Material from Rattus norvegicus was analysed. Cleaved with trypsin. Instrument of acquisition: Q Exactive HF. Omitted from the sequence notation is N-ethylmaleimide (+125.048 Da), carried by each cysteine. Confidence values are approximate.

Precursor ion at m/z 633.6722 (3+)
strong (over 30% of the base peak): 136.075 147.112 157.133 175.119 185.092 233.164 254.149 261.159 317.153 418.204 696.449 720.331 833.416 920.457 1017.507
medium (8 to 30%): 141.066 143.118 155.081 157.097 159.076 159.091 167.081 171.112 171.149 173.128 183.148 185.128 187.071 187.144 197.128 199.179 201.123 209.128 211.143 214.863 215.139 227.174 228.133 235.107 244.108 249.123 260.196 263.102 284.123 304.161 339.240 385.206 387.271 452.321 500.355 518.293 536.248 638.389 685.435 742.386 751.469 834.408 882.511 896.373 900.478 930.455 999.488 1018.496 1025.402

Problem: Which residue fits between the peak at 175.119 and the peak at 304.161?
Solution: A gap of 129.042 fits glutamate (E), residue mass 129.043.

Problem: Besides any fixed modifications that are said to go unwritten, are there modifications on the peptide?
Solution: The answer is no.

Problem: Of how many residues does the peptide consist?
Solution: Residue count: 17.

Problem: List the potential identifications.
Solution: ADPIKILMPSLSPTMER (very high)

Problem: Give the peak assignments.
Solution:
175.12  y1
720.33  y6
1017.51  y9
254.15  b5-H2O++
317.15  y5++
920.46  y8
696.45  internal PIKILM
833.42  y7
536.25  y4
187.07  b2
159.08  a2
284.12  b3
999.49  y9-H2O
882.51  b8
638.39  b6
751.47  b7
304.16  y2
385.21  internal PSLS
339.24  internal PIK
452.32  internal PIKI

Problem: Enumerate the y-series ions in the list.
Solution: y1, y2, y4, y5, y6, y7, y8 and y9.

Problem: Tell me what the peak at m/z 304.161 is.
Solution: m/z 304.161 corresponds to y2, i.e. the last 2 residues (ER), charge 1+.